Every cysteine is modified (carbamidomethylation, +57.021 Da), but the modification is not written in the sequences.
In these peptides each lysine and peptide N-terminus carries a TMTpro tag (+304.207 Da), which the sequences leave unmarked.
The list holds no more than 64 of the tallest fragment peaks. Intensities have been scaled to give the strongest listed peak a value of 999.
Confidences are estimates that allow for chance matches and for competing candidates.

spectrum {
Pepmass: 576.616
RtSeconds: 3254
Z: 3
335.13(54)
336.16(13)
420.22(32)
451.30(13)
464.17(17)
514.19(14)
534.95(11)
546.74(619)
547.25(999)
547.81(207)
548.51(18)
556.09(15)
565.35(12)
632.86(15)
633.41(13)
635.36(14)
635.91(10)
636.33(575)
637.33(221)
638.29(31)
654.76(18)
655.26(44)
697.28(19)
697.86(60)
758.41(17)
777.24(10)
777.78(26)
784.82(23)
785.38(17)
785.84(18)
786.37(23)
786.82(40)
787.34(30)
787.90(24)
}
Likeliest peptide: DTDPFLRDECR
Chance of being right: 99%
Other possibilities: -
Molecular formula: C66[13C]7H115N19[15N]2O25S | Theoretical neutral mass: 1726.8269 Da | Backbone bonds with an ion: 3 of 10 | Order not fixed by the main ion series: T2-D3, P4-E9, C10-R11
Peaks accounted for: [(335.13, "y2"), (420.22, "b1"), (547.25, "y8++"), (636.33, "b3"), (637.33, "b3 iso1")]

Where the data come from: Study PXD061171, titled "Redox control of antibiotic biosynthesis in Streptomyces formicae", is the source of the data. Sampled organism(s): Streptomyces formicae. Protein cleavage by trypsin. Spectra were recorded on Orbitrap Eclipse using CID fragmentation. The fragment scans are low resolution (about ±0.5 m/z).